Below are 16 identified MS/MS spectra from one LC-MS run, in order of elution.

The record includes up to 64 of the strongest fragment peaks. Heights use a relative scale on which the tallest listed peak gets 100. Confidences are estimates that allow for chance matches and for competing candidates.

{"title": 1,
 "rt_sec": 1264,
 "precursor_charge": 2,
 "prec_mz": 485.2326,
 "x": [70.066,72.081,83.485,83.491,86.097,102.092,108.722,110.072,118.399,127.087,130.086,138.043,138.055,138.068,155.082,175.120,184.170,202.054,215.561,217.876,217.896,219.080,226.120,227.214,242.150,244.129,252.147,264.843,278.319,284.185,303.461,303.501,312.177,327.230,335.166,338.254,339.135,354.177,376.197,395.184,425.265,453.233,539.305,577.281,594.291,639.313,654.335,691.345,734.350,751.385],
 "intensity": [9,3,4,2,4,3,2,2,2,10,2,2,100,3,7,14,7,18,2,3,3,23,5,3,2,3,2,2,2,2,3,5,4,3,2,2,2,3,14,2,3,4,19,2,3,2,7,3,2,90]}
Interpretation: AM[Oxidation]PDNLHR (99%)
Chemical formula: C39H64N14O13S
Explained intensity: 49%
Bonds covered: 6 of 7
Species: Drosophila melanogaster
Ions assigned:
70.066: immonium P
86.097: immonium L/I
110.072: immonium H
155.082: b2-CH4SO
175.120: y1
219.080: b2
312.177: y2
376.197: y6²⁺
425.265: y3
453.233: parent-CH4SO²⁺
539.305: y4
594.291: b6-CH4SO
654.335: y5
734.350: y6-NH3
751.385: y6

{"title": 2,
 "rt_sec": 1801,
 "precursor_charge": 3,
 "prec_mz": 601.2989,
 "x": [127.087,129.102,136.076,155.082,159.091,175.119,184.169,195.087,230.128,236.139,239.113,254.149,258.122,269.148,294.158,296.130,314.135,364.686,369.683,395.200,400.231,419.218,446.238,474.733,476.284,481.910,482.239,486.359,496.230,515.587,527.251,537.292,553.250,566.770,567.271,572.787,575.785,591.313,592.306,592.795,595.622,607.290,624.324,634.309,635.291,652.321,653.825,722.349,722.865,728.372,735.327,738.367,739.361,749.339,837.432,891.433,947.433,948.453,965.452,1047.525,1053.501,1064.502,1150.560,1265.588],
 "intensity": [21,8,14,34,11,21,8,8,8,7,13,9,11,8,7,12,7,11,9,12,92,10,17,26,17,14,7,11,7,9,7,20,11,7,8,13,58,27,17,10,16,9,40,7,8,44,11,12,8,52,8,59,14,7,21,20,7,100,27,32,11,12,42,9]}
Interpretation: WATHGVPSEVNSHPQR (98%)
Chemical formula: C78H116N26O24
Explained intensity: 68%
Bonds covered: 12 of 15
Species: Drosophila melanogaster
Ions assigned:
159.091: immonium W
175.119: y1
195.087: int. HG
230.128: a2
239.113: int. TH
254.149: int. GVP
258.122: b2
269.148: y4²⁺
294.158: int. HGV
314.135: int. PSE
369.683: y6²⁺
395.200: int. THGV
400.231: y3
419.218: y7²⁺
474.733: y8-H2O²⁺
481.910: y13³⁺
496.230: b4
515.587: y14³⁺
527.251: y9²⁺
537.292: y4
553.250: b5
566.770: y10-H2O²⁺
567.271: y10-NH3²⁺
575.785: y10²⁺
595.622: parent-NH3³⁺
607.290: y5-NH3
624.324: y5
634.309: b6-H2O
652.321: b6
653.825: y12²⁺
722.349: y13²⁺
738.367: y6
837.432: y7
947.433: b9-H2O
948.453: y8-H2O
965.452: b9
1053.501: y9
1064.502: b10
1150.560: y10
1265.588: b12

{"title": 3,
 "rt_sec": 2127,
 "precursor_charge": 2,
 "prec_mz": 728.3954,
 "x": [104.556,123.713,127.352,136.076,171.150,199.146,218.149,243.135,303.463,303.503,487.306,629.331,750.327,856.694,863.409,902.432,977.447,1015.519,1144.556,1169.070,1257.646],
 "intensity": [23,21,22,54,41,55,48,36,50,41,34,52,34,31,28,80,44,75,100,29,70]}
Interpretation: VVIELNDADRPSK (90%)
Chemical formula: C62H106N18O22
Explained intensity: 56%
Bonds covered: 5 of 12
Ions assigned:
171.150: a2
199.146: b2
243.135: int. IE
487.306: y4
629.331: y11²⁺
902.432: y8
1015.519: y9
1144.556: y10
1257.646: y11

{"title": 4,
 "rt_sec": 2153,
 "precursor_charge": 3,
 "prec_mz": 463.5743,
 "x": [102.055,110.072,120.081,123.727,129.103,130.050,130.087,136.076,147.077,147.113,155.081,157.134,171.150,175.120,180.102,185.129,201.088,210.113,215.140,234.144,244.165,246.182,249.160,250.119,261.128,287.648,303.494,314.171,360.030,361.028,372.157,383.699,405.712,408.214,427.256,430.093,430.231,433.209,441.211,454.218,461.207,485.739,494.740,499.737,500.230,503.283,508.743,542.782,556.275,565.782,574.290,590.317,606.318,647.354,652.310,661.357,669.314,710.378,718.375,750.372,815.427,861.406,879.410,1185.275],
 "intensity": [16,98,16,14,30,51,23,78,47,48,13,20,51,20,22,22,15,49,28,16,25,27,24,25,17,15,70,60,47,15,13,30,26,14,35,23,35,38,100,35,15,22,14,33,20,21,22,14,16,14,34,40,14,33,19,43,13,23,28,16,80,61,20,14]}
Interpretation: IAELM[Oxidation]PGASGAEVK (99%)
Chemical formula: C59H101N15O21S
Explained intensity: 34%
Bonds covered: 10 of 13
Species: Drosophila melanogaster
Ions assigned:
102.055: immonium E
129.103: y1-H2O
130.087: y1-NH3
147.113: y1
157.134: a2
185.129: b2
246.182: y2
314.171: b3
408.214: y9²⁺
427.256: b4
441.211: int. PGASGA
461.207: int. AELM[Oxidation]
503.283: y5
556.275: b5-H2O
574.290: b5
590.317: y6
661.357: y7
718.375: y8
815.427: y9

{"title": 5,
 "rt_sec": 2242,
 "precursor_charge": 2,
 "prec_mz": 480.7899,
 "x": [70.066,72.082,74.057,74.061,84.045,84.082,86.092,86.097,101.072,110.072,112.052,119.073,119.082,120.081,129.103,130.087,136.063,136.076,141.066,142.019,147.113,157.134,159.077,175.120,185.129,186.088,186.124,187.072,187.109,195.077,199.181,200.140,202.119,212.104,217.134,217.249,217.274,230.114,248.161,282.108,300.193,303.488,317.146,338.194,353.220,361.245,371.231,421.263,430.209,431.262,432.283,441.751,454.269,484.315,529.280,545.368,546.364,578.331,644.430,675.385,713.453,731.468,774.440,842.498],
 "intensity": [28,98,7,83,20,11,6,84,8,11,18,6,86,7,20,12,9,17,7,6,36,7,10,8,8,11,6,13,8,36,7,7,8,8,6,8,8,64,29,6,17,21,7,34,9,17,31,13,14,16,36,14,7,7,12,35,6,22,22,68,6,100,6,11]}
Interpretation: TQSVLALTK (99%)
Chemical formula: C42H77N11O14
Explained intensity: 58%
Bonds covered: 7 of 8
Species: Drosophila melanogaster
Ions assigned:
72.082: immonium V
74.061: a1
84.045: immonium Q-NH3
84.082: immonium K-NH3
86.097: immonium L/I
101.072: immonium Q
129.103: y1-H2O
130.087: y1-NH3
147.113: y1
157.134: int. LA-CO
185.129: int. LA
187.109: int. SV
202.119: a2
212.104: b2-H2O
230.114: b2
248.161: y2
300.193: int. SVL
317.146: b3
361.245: y3
371.231: int. SVLA
421.263: y8-H2O²⁺
432.283: y4
545.368: y5
644.430: y6
713.453: y7-H2O
731.468: y7
842.498: y8-NH3

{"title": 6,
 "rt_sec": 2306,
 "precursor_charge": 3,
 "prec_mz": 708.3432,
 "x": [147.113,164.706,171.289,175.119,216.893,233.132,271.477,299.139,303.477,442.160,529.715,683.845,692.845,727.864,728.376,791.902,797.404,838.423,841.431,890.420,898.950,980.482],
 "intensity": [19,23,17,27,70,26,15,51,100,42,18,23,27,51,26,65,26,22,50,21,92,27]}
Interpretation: YYDVQAHSAAEEESVLRR (90%)
Chemical formula: C91H139N27O32
Explained intensity: 45%
Bonds covered: 5 of 17
Species: Drosophila melanogaster
Ions assigned:
175.119: y1
299.139: a2
442.160: b3
683.845: y12-NH3²⁺
791.902: y14²⁺
841.431: y15²⁺
898.950: y16²⁺
980.482: y17²⁺

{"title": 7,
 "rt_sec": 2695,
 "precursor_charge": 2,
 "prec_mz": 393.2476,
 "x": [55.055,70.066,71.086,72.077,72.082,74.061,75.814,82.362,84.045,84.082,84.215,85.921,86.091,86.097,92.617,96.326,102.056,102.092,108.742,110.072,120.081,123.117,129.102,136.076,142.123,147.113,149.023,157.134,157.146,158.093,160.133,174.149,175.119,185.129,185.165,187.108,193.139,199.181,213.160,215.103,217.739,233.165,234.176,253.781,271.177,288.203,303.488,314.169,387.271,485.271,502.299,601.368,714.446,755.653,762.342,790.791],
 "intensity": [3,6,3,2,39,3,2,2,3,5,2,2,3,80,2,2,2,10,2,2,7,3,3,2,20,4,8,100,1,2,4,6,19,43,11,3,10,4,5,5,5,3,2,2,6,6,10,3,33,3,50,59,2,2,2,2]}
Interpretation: ALVDVLR (99%)
Chemical formula: C35H64N10O10
Explained intensity: 75%
Bonds covered: 6 of 6
Species: Drosophila melanogaster
Ions assigned:
72.082: immonium V
86.097: immonium L/I
157.134: a2
158.093: y1-NH3
175.119: y1
185.129: b2
185.165: int. LV-CO
187.108: int. VD-CO
213.160: int. LV
215.103: int. VD
271.177: y2-NH3
288.203: y2
387.271: y3
485.271: y4-NH3
502.299: y4
601.368: y5
714.446: y6

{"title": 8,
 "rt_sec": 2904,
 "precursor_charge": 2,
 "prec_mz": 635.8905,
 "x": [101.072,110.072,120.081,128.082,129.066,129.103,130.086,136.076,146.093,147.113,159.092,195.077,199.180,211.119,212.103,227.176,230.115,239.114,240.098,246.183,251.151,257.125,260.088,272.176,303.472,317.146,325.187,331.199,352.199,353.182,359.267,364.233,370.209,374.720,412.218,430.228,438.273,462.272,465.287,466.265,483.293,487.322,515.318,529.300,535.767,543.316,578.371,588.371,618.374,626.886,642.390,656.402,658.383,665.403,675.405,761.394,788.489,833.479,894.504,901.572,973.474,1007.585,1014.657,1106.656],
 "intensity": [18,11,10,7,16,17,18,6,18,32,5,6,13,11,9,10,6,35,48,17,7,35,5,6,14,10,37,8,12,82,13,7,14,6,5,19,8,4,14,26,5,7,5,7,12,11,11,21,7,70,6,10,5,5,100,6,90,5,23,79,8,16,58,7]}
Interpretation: QQILLSTQLVK (99%)
Chemical formula: C57H103N15O17
Explained intensity: 78%
Bonds covered: 9 of 10
Ions assigned:
101.072: a1
129.103: y1-H2O
130.086: y1-NH3
147.113: y1
199.180: int. IL-CO
212.103: int. TQ-H2O
227.176: int. IL
230.115: int. TQ
239.114: b2-H2O
240.098: b2-NH3
246.183: y2
257.125: b2
317.146: int. STQ
352.199: b3-H2O
353.182: b3-NH3
359.267: y3
370.209: b3
430.228: int. LSTQ
465.287: b4-H2O
466.265: b4-NH3
483.293: b4
487.322: y4
578.371: b5-H2O
588.371: y5
626.886: parent-H2O²⁺
658.383: y6-NH3
665.403: b6-H2O
675.405: y6
788.489: y7
894.504: b8-H2O
901.572: y8
1007.585: b9-H2O
1014.657: y9
1106.656: b10-H2O

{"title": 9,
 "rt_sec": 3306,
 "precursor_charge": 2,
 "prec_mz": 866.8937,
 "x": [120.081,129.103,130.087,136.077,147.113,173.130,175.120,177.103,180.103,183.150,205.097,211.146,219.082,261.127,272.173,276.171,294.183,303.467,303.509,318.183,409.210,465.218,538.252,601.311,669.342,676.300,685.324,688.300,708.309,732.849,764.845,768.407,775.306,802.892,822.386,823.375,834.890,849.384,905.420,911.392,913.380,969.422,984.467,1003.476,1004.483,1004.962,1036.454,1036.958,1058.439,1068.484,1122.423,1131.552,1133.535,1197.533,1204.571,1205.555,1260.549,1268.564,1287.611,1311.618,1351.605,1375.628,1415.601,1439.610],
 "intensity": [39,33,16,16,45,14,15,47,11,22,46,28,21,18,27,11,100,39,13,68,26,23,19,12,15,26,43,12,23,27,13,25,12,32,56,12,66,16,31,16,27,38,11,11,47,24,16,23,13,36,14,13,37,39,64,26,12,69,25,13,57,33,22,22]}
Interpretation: GFIM[Oxidation]AEVM[Oxidation]HFEDFK (99%)
Chemical formula: C79H113N17O23S2
Explained intensity: 67%
Bonds covered: 12 of 13
Ions assigned:
120.081: immonium F
129.103: y1-H2O
130.087: y1-NH3
147.113: y1
177.103: a2
205.097: b2
219.082: int. M[Oxidation]A
261.127: int. IM[Oxidation]
276.171: y2-H2O
294.183: y2
318.183: b3
409.210: y3
465.218: b4
538.252: y4
685.324: y5
708.309: y11²⁺
732.849: y12-CH4SO²⁺
764.845: y12²⁺
822.386: y6
834.890: parent-CH4SO²⁺
905.420: y7-CH4SO
911.392: b8
969.422: y7
984.467: b9-CH4SO
1004.483: y8-CH4SO
1068.484: y8
1133.535: y9-CH4SO
1197.533: y9
1204.571: y10-CH4SO
1268.564: y10
1351.605: y11-CH4SO
1415.601: y11
1439.610: b12

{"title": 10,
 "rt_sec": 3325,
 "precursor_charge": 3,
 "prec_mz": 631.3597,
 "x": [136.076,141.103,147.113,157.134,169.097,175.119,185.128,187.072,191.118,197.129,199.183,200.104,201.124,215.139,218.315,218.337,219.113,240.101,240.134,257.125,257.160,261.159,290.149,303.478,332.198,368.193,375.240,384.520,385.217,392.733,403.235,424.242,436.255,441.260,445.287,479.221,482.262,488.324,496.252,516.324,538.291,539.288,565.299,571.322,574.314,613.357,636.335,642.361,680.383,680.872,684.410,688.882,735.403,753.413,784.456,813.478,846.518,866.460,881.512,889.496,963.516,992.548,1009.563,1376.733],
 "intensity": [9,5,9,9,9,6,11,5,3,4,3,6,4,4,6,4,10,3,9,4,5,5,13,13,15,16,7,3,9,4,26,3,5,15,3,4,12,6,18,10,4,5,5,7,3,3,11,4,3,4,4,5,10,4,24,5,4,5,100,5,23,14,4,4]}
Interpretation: IAFAIPAAQQPPLQEAVK (99%)
Chemical formula: C88H142N22O24
Explained intensity: 66%
Bonds covered: 9 of 17
Ions assigned:
141.103: int. PA-CO
147.113: y1
157.134: a2
169.097: int. PA
185.128: b2
191.118: int. AF-CO
200.104: int. AQ
219.113: int. AF
240.134: int. PAA
257.125: int. QQ
290.149: int. AFA
332.198: b3
368.193: int. PAAQ
375.240: a4
392.733: y7²⁺
403.235: b4
436.255: int. QPPL
441.260: y8²⁺
488.324: a5
496.252: int. PAAQQ
516.324: b5
539.288: int. PLQEA
565.299: int. PPLQE
636.335: int. PPLQEA
684.410: b7
688.882: y13²⁺
784.456: y7
881.512: y8
992.548: y9-NH3
1009.563: y9

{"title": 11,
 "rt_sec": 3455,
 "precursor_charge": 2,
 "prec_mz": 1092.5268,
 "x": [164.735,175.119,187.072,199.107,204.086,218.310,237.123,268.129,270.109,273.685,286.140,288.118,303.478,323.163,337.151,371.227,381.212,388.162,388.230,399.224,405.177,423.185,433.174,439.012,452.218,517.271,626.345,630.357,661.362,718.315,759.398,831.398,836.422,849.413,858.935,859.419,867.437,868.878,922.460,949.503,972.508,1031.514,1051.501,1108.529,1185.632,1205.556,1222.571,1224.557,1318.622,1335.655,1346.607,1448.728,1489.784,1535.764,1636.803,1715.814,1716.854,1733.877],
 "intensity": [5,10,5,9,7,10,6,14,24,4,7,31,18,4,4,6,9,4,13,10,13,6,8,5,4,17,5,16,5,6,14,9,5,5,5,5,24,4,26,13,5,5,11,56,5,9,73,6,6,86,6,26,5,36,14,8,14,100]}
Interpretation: ADTYPTSILNGEYEIENVR (99%)
Chemical formula: C95H146N24O35
Explained intensity: 78%
Bonds covered: 16 of 18
Species: Drosophila melanogaster
Ions assigned:
175.119: y1
187.072: b2
199.107: int. PT
268.129: int. PTS-H2O
270.109: b3-H2O
286.140: int. PTS
288.118: b3
388.230: y3
399.224: int. PTSI
433.174: b4-H2O
517.271: y4
630.357: y5
759.398: y6
831.398: b8-H2O
858.935: y15-NH3²⁺
867.437: y15²⁺
922.460: y7
1051.501: y8
1108.529: y9
1205.556: y10-NH3
1222.571: y10
1318.622: y11-NH3
1335.655: y11
1448.728: y12
1535.764: y13
1636.803: y14
1716.854: y15-NH3
1733.877: y15

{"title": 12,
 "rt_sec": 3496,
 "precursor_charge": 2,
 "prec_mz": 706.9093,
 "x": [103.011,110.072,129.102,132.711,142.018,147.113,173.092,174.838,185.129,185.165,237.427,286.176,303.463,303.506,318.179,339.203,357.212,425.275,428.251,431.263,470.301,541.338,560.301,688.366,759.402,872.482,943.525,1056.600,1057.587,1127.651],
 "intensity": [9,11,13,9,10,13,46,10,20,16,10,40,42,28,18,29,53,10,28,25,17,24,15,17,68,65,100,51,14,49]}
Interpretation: TAIALAIAQELGNK (99%)
Chemical formula: C62H109N17O20
Explained intensity: 77%
Bonds covered: 11 of 13
Species: Drosophila melanogaster
Ions assigned:
129.102: y1-H2O
147.113: y1
173.092: b2
185.129: int. AI
286.176: b3
318.179: y3
339.203: b4-H2O
357.212: b4
431.263: y4
470.301: b5
541.338: b6
560.301: y5
688.366: y6
759.402: y7
872.482: y8
943.525: y9
1056.600: y10
1127.651: y11

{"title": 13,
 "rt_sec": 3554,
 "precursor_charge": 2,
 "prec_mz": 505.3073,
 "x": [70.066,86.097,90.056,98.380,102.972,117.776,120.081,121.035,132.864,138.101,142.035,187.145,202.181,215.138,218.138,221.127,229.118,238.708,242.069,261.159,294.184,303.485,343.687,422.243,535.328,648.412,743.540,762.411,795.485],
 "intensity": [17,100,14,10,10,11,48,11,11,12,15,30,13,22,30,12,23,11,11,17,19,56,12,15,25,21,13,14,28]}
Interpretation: LTFLIQFK (99%)
Chemical formula: C51H80N10O11
Explained intensity: 52%
Bonds covered: 5 of 7
Species: Drosophila melanogaster
Ions assigned:
86.097: immonium L/I
120.081: immonium F
187.145: a2
215.138: b2
261.159: int. FL
294.184: y2
422.243: y3
535.328: y4
648.412: y5
795.485: y6

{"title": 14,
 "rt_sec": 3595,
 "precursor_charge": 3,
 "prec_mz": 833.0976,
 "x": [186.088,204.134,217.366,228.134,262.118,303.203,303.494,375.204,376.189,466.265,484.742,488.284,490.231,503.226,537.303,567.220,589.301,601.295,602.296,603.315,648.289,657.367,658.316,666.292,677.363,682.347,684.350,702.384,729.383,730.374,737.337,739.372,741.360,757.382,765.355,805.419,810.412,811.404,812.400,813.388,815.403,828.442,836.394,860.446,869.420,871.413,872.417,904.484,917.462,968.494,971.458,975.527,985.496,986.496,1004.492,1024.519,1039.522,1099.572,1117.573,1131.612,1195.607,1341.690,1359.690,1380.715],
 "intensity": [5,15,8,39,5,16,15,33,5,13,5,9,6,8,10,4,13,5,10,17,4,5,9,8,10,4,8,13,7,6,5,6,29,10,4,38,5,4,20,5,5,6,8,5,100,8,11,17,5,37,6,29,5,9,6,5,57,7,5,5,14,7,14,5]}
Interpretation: LNFIDVGTGSLGQGVAVGAGM[Oxidation]AYVGK (99%)
Chemical formula: C110H177N29O35S
Explained intensity: 78%
Bonds covered: 21 of 25
Species: Drosophila melanogaster
Ions assigned:
186.088: int. GQ
204.134: y2
228.134: b2
262.118: int. NF
303.203: y3
375.204: b3
376.189: int. FID
466.265: y4
484.742: y10²⁺
488.284: b4
490.231: int. NFID
537.303: y5
603.315: b5
677.363: y7-CH4SO
682.347: y15-NH3²⁺
684.350: y6
702.384: b6
741.360: y7
757.382: y24³⁺
805.419: y9-CH4SO
810.412: y18-H2O²⁺
812.400: y8
860.446: b8
869.420: y9
904.484: y10-CH4SO
917.462: b9
968.494: y10
975.527: y11-CH4SO
986.496: b10-H2O
1004.492: b10
1039.522: y11
1099.572: b11-H2O
1117.573: b11
1131.612: y13-CH4SO
1195.607: y13
1341.690: b14-H2O
1359.690: b14
1380.715: y15

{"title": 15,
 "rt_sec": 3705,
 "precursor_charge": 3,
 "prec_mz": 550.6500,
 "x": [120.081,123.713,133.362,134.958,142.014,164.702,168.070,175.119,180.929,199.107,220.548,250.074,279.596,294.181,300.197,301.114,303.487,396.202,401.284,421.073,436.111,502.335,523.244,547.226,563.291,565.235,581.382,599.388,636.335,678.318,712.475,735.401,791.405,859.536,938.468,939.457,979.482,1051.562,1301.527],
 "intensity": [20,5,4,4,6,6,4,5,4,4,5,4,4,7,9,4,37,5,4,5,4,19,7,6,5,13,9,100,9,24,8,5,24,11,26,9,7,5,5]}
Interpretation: DPNTHLIFLPTLLR (99%)
Chemical formula: C77H124N20O20
Explained intensity: 67%
Bonds covered: 8 of 13
Species: Drosophila melanogaster
Ions assigned:
120.081: immonium F
175.119: y1
199.107: int. PT
300.197: y5²⁺
396.202: b7²⁺
401.284: y3
502.335: y4
547.226: b5-H2O
563.291: int. PNTHL
565.235: b5
581.382: y5-H2O
599.388: y5
678.318: b6
712.475: y6
791.405: b7
859.536: y7
938.468: b8
1051.562: b9

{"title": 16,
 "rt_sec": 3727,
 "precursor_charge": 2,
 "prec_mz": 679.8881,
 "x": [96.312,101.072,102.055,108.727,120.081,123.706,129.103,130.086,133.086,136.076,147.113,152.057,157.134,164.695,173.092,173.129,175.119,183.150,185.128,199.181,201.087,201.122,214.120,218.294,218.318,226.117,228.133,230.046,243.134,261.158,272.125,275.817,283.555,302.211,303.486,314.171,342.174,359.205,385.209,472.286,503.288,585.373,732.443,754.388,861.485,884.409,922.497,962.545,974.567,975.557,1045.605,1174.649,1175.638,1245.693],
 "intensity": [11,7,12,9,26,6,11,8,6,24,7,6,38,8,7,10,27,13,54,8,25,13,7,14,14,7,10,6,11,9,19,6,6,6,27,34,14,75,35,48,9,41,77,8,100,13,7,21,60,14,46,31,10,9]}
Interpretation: LAEALEFLLPSR (99%)
Chemical formula: C63H103N15O18
Explained intensity: 71%
Bonds covered: 10 of 11
Species: Drosophila melanogaster
Ions assigned:
102.055: immonium E
120.081: immonium F
157.134: a2
173.092: int. AE-CO
175.119: y1
185.128: b2
201.087: int. AE
243.134: int. LE
261.158: int. FL
272.125: int. AEA
314.171: b3
342.174: y3-NH3
359.205: y3
385.209: b4
472.286: y4
503.288: int. LEFL
585.373: y5
732.443: y6
861.485: y7
974.567: y8
1045.605: y9
1174.649: y10
1245.693: y11

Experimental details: The sample was taken from Drosophila melanogaster. The proteins were cleaved with trypsin. Acquisition details: instrument Q Exactive HF, fragmentation HCD.